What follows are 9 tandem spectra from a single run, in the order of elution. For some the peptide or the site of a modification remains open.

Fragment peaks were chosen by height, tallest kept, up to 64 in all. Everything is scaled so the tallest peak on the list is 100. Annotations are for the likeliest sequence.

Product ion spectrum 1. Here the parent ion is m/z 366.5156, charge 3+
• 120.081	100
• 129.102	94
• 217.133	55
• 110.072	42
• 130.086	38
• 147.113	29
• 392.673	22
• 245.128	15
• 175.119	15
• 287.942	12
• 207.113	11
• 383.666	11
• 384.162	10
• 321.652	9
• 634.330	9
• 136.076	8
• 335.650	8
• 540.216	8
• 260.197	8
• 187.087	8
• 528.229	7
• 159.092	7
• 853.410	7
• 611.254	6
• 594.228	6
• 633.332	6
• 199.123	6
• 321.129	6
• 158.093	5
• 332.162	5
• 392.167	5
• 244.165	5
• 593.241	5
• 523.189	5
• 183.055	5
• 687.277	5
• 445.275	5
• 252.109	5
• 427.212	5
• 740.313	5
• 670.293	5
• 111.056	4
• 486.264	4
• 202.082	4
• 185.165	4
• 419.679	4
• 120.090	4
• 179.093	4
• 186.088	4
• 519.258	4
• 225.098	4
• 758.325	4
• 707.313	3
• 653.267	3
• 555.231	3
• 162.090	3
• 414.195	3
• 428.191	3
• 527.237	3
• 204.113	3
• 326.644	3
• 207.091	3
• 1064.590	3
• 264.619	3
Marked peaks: no ion series assigned
Best match: no peptide assigned

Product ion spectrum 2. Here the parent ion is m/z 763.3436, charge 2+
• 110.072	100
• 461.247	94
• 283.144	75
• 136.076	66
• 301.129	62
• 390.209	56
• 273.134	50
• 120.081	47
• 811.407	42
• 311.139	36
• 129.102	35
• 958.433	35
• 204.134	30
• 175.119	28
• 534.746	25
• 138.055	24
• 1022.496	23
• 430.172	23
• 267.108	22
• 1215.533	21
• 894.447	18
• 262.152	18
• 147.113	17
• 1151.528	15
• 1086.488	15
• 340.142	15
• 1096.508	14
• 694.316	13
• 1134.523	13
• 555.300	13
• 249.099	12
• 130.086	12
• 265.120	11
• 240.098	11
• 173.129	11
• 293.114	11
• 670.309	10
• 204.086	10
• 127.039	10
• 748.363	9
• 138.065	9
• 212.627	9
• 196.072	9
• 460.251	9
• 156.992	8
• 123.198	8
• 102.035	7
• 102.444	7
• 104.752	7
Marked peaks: y1+ +R = 175.119; y2+ +S = 262.152; y4+ +GA = 390.209; y5+ +A = 461.247; y9+ = 811.407; y10+ +M[Oxidation] = 958.433; y11+ +Q = 1086.488; y12+ +E = 1215.533; b2+ +FY = 311.139; y10-CH4SO+ = 894.447; y11-CH4SO+ = 1022.496; y11-H2O++ = 534.746; a2+ = 283.144; internal-YE-CO = 265.120; internal-YE = 293.114; immonium F = 120.081; immonium Y = 136.076
Best match: FYEQM[Oxidation]N[Ammonia-loss]GPVAGASR - 0.70

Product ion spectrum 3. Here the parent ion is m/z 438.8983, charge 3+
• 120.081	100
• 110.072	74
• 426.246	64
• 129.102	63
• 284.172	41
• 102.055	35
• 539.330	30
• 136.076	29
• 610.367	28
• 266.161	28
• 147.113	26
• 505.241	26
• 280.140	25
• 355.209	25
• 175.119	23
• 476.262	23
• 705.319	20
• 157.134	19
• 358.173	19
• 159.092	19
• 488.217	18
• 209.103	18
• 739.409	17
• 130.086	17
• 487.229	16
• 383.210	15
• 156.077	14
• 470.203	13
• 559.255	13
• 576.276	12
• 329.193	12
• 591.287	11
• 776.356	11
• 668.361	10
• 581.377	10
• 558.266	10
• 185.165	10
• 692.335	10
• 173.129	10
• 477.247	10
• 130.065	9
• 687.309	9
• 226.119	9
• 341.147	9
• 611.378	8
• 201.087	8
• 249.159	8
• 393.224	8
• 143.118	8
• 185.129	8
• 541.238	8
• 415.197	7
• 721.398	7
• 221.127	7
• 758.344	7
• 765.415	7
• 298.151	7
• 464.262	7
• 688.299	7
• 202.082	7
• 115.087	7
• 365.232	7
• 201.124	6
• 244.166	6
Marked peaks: y1+ +K = 147.113; y2+ +H = 284.172; y3+ +A = 355.209; y4+ +A = 426.246; y5+ +L = 539.330; y6+ +A = 610.367; y7+ +E = 739.409; b3+ +[Formyl]-KSN = 358.173; b4+ +F = 505.241; b5+ +A = 576.276; b6+ +E = 705.319; b7+ +A = 776.356; y1-NH3+ = 130.086; y2-H2O+ = 266.161; y7-H2O+ = 721.398; b2-H2O+ = 226.119; b3-NH3+ = 341.147; b4-H2O+ = 487.229; b4-NH3+ = 488.217; b5-H2O+ = 558.266; b5-NH3+ = 559.255; b6-H2O+ = 687.309; b6-NH3+ = 688.299; b7-H2O+ = 758.344; a1+ = 129.102; a4+ = 477.247; internal-AL-CO = 157.134; internal-AL = 185.129; internal-AE = 201.087; internal-SN = 202.082; internal-AH = 209.103; internal-AAH = 280.140; internal-LAAH = 393.224; immonium E = 102.055; immonium H = 110.072; immonium F = 120.081
Best match: [Formyl]-KSNFAEALAAHK - 0.80 or KS[Formyl]NFAEALAAHK - 0.10
The peaks do not settle the modification site.
Species: Homo sapiens

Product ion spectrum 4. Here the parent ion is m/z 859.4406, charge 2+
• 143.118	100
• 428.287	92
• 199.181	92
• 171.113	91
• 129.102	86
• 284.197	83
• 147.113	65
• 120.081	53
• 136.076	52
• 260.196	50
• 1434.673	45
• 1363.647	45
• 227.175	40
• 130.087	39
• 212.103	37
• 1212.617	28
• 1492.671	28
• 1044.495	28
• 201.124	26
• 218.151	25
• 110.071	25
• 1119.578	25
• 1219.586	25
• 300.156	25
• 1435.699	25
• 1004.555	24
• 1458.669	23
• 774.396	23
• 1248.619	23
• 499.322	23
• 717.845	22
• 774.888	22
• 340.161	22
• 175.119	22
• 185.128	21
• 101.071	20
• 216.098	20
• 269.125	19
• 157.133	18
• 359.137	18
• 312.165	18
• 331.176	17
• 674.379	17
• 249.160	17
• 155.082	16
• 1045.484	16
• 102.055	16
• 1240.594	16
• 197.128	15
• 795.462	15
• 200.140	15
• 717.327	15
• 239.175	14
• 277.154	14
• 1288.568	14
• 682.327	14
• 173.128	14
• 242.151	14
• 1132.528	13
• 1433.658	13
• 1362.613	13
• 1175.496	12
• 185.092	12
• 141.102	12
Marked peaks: y1+ +K = 147.113; y2+ +L = 260.196; y5+ +PVW[Dioxidation] = 674.379; y8+ +SSR = 1004.555; y9+ +D = 1119.578; y10+ +E = 1248.619; y11+ +D = 1363.647; y11++ = 682.327; y12+ +A = 1434.673; y12++ = 717.845; y13++ +L = 774.396; b2+ +GI = 171.113; b3+ +L = 284.197; b10+ = 1044.495; y1-H2O+ = 129.102; y1-NH3+ = 130.087; a2+ = 143.118; internal-LAD = 300.156; immonium E = 102.055
Best match: GILADEDSSRPVW[Dioxidation]LK - 0.90
Mods: dioxidation on W13; Precursor mass error: -0.9 ppm; Species: Homo sapiens; Order not shown by the fragments: G1-I2, S8-R10, P11-W13

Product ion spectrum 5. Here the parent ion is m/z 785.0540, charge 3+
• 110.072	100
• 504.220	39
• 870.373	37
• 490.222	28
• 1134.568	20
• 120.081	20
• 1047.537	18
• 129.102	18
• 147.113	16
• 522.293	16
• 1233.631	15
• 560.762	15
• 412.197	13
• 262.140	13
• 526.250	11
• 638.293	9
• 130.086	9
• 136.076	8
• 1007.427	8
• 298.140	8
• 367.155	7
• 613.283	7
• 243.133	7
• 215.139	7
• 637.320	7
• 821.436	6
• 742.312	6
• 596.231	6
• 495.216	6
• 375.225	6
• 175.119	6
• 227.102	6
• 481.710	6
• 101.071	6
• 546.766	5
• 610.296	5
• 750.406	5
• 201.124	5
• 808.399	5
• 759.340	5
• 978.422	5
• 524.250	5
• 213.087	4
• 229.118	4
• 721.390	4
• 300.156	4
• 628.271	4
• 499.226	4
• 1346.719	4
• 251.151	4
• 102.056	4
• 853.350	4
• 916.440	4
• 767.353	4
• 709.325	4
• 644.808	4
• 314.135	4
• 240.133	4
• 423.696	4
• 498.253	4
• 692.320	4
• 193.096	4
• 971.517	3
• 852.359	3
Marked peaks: y1+ +K = 147.113; y2+ +D = 262.140; y3+ +L = 375.225; y4+ +F = 522.293; y5+ +D = 637.320; y6+ +L = 750.406; y7+ +A = 821.436; y9+ +PE = 1047.537; y10+ +S = 1134.568; y11+ +V = 1233.631; y12+ +L = 1346.719; b3+ +[Formyl]-FVH = 412.197; b4+ +S = 499.226; b5+ +E = 628.271; b6+ +N = 742.312; b7+ +Q = 870.373; b8+ +H = 1007.427; b8++ = 504.220; b9++ +L = 560.762; b10++ +V = 610.296; b16++ = 916.440; y1-H2O+ = 129.102; y1-NH3+ = 130.086; b7-H2O+ = 852.359; b7-NH3+ = 853.350; b8-H2O++ = 495.216; b11-H2O++ = 644.808; internal-LD-CO = 201.124; internal-PE = 227.102; internal-LD = 229.118; internal-HL = 251.151; internal-PEA = 298.140; internal-ALD = 300.156; internal-SPE = 314.135; internal-PEALD = 526.250; immonium Q = 101.071; immonium E = 102.056; immonium H = 110.072; immonium F = 120.081
Best match: [Formyl]-FVHSENQHLVSPEALDFLDK - 0.85
Mods: formylation on the N-terminus; Precursor mass error: +0.7 ppm; Order not shown by the fragments: F1-H3, P12-E13

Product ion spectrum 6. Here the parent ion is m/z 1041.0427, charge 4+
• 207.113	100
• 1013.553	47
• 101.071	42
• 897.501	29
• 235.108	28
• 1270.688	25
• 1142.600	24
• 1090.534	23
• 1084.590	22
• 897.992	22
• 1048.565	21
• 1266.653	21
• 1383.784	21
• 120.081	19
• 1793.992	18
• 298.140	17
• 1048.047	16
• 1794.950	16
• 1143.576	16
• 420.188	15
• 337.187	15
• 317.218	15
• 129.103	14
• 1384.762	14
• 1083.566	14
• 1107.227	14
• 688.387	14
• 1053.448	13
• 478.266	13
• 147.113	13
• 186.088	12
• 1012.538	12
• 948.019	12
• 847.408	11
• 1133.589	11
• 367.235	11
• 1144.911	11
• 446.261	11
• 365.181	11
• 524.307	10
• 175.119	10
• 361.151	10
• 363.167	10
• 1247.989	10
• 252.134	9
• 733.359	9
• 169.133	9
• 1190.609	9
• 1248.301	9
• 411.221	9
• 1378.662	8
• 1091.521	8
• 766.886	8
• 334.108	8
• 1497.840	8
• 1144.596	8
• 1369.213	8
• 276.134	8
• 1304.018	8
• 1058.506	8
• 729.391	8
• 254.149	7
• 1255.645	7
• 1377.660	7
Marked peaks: no ion series assigned
Best match: no reliable match

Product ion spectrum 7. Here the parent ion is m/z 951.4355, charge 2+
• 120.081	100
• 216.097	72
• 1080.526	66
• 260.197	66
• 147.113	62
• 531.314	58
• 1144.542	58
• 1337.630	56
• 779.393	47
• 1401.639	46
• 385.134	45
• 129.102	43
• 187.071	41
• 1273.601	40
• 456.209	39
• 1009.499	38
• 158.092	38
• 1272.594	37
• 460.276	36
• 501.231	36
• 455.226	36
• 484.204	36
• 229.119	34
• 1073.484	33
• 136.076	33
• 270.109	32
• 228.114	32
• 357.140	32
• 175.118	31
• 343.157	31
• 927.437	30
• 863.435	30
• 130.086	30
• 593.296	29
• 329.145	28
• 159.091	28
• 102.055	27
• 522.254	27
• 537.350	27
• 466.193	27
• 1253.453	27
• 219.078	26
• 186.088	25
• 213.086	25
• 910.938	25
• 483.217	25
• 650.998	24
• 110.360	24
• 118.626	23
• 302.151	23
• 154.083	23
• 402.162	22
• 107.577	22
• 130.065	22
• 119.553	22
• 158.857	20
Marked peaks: y1+ +K = 147.113; y2+ +I = 260.197; y4+ +AE = 460.276; y5+ +A = 531.314; y7+ +TM[Oxidation] = 779.393; y10+ +SFM = 1144.542; y11+ +Q = 1272.594; y12+ +E = 1401.639; b2+ +N[Deamidated]A = 187.071; b4+ +TN = 402.162; b5+ +V = 501.231; y1-H2O+ = 129.102; y1-NH3+ = 130.086; b3-H2O+ = 270.109; b4-NH3+ = 385.134; b5-H2O+ = 483.217; b5-NH3+ = 484.204; immonium E = 102.055; immonium F = 120.081; y11+ M+1 = 1273.601
Best match: N[Deamidated]ATNVEQSFMTM[Oxidation]AAEIK - 0.75 or NATN[Deamidated]VEQSFMTM[Oxidation]AAEIK - 0.10 or N[Deamidated]ATNVEQSFM[Oxidation]TMAAEIK - 0.10
The peaks do not settle the modification site.
Species: Homo sapiens

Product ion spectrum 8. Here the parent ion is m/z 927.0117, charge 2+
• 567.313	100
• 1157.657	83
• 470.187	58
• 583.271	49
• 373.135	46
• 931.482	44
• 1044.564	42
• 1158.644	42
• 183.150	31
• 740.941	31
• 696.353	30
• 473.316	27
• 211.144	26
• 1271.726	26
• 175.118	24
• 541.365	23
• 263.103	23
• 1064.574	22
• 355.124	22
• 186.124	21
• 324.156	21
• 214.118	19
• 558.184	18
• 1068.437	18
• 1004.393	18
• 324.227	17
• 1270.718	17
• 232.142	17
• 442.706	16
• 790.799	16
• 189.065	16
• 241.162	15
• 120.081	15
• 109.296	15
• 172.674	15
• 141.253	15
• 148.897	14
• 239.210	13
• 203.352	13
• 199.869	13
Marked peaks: y1+ +R = 175.118; y2+ +G = 232.142; y4+ +KI = 473.316; y8+ = 931.482; y9+ +I = 1044.564; y10+ +L = 1157.657; y11+ +I = 1270.718; y13++ +PL = 740.941; b3+ +[Formyl]-TEN = 373.135; b4+ +P = 470.187; b5+ +L = 583.271; b6+ +I = 696.353; b3-H2O+ = 355.124; internal-PL-CO = 183.150; internal-PL = 211.144; internal-PLI = 324.227; y11+ M+1 = 1271.726
Best match: [Formyl]-TENPLILIDEVDKIGR - 0.90
Mods: formylation on the N-terminus; Precursor mass error: +7.9 ppm; Species: Homo sapiens; Order not shown by the fragments: T1-N3, D9-D12, K13-I14

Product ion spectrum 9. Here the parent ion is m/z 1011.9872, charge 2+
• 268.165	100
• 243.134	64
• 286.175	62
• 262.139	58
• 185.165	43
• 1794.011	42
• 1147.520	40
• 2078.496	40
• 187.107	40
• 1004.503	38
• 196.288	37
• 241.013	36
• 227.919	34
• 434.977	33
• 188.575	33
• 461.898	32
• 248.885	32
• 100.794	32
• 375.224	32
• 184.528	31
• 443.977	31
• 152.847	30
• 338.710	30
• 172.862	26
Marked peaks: y2+ +DK = 262.139; y3+ +I = 375.224; y9+ = 1147.520; b2+ +VS = 187.107; b3+ +V = 286.175; b3-H2O+ = 268.165
Best match: VSVLESM[Oxidation]IDDLQWDIDK picked at isotope +1 - 0.85
Mods: oxidation on M7; Species: Homo sapiens; Order not shown by the fragments: V1-S2, L4-I8, D9-D14, D16-K17

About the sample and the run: Species sampled: Homo sapiens. Experimental condition: strain: VCaP; material: prostate cancer cell line. For digestion, trypsin was used. MS instrument: Q Exactive Plus | fragmentation: HCD.